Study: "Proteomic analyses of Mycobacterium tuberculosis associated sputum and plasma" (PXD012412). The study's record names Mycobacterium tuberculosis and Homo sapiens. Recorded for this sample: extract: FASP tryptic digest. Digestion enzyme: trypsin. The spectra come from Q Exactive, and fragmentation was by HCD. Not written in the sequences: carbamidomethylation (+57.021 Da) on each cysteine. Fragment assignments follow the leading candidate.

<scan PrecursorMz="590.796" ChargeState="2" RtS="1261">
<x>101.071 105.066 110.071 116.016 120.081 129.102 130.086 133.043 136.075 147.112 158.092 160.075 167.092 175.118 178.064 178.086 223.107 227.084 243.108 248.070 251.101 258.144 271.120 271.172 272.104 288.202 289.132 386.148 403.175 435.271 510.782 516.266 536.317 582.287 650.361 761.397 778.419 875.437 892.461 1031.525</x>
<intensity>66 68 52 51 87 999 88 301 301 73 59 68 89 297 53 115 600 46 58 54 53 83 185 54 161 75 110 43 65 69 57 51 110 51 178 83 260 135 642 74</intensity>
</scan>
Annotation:
| m/z | ion |
|---|---|
| 175.118 | y1 |
| 288.202 | y2 |
| 435.271 | y3 |
| 536.317 | y4 |
| 650.361 | y5 |
| 778.419 | y6 |
| 892.461 | y7 |
| 510.782 | y8^2 |
| 289.132 | b2 |
| 403.175 | b3 |
| 158.092 | y1-NH3 |
| 271.172 | y2-NH3 |
| 761.397 | y6-NH3 |
| 875.437 | y7-NH3 |
| 271.120 | b2-H2O |
| 272.104 | b2-NH3 |
| 386.148 | b3-NH3 |
| 133.043 | a1 |
| 582.287 | precursor-NH3^2 |
| 243.108 | int(NQ) |
| 101.071 | immonium Q |
| 120.081 | immonium F |
Peptide: CKNQNTFLR
Certainty: 0.99
Alternative assignments: none
Modified residues: only the fixed ones
Elemental formula: C49H81N17O15S
Monoisotopic mass: 1179.5819 Da
Explained intensity: 52%
Protein: Eosinophil cationic protein (RNASE3, P12724)
Position in protein: 64-72